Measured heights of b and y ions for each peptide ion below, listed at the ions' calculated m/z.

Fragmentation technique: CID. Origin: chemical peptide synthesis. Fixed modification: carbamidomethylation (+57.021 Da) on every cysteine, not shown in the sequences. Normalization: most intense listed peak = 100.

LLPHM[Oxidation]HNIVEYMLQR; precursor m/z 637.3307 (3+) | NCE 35
227.175 5 b2
274.155 1 y4^2
303.178 4 y2
416.262 10 y3
420.208 2 y6^2
430.216 13 b7^2
461.287 1 b4
469.742 2 y7^2
486.758 39 b8^2
526.284 1 y8^2
536.292 31 b9^2
547.302 11 y4
583.305 4 y9^2
600.813 25 b10^2
608.323 5 b5
651.835 1 y10^2
682.345 12 b11^2
710.365 19 y5
725.352 7 y11^2
745.381 6 b6
747.865 6 b12^2
793.882 2 y12^2
804.407 5 b13^2
839.408 33 y6
842.408 100 y13^2
859.424 5 b7
868.437 4 b14^2
898.950 1 y14^2
938.476 25 y7
972.508 1 b8
1051.560 2 y8

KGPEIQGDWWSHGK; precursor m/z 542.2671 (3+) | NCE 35
186.124 2 b2
204.134 6 y2
307.656 6 y5^2
327.184 3 b6^2
341.193 8 y3
355.695 1 b7^2
400.696 22 y6^2
412.219 8 b4
413.209 1 b8^2
428.225 30 y4
458.209 6 y7^2
486.720 10 y8^2
506.248 4 b9^2
525.303 20 b5
550.749 1 y9^2
599.288 4 b10^2
607.291 7 y10^2
614.305 36 y5
653.362 6 b6
671.812 2 y11^2
710.383 4 b7
711.333 10 b12^2
720.339 19 y12^2
739.844 13 b13^2
748.849 100 y13^2
800.384 12 y6
825.410 34 b8
915.411 4 y7
972.432 13 y8
1011.489 10 b9
1100.491 2 y9

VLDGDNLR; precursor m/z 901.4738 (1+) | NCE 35
288.203 1 y2
385.208 5 b4
402.246 34 y3
500.235 2 b5
574.294 100 y5
614.278 1 b6
689.321 6 y6
727.362 3 b7
802.405 2 y7

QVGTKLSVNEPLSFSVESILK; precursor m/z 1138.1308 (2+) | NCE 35
460.313 13 y4
514.298 5 b5
589.356 8 y5
610.350 19 y11^2
627.382 2 b6
688.424 6 y6
714.414 5 b7
731.893 2 y13^2
775.456 21 y7
781.427 2 y14^2
794.422 3 b15^2
813.483 6 b8
824.943 3 y15^2
843.957 5 b16^2
881.485 5 y16^2
908.478 6 b17^2
922.524 15 y8
927.526 5 b9
945.533 13 y17^2
951.994 3 b18^2
996.057 8 y18^2
1008.536 6 b19^2
1009.556 26 y9
1024.567 29 y19^2
1056.568 31 b10
1065.078 16 b20^2
1074.102 13 y20^2
1122.641 6 y10
1219.693 100 y11
1266.705 3 b12
1348.736 23 y12
1353.737 3 b13
1462.779 56 y13
1500.806 3 b14
1561.847 15 y14
1587.838 2 b15
1648.879 45 y15
1686.906 2 b16
1761.963 26 y16
1815.949 5 b17

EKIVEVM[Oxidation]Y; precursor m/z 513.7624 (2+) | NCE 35
182.081 26 y1
258.145 4 b2
329.117 100 y2
371.229 6 b3
423.225 14 b7^2
428.185 51 y3
470.297 38 b4
557.228 46 y4
599.340 19 b5
656.296 14 y5
698.408 30 b6
769.380 19 y6
845.444 31 b7